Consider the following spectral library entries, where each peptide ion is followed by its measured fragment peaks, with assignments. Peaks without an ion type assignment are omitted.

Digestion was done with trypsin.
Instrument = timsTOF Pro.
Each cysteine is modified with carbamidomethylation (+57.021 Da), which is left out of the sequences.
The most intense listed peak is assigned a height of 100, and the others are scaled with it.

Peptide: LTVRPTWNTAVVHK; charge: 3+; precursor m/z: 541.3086
(284.171 47) y2
(357.221 28) internal TVR
(371.228 12) internal TAVV
(383.238 15) y3
(407.237 18) internal AVVH
(470.306 11) b4
(482.302 28) y4
(553.342 66) y5
(640.411 55) a6
(650.398 22) b6-H2O
(654.390 45) y6
(668.405 63) b6
(754.915 29) y13++
(755.412 39) y13++ iso1
(768.430 31) y7
(826.491 100) a7
(854.481 36) b7
(968.525 12) b8
(1407.776 19) y12
Estimated confidence: firm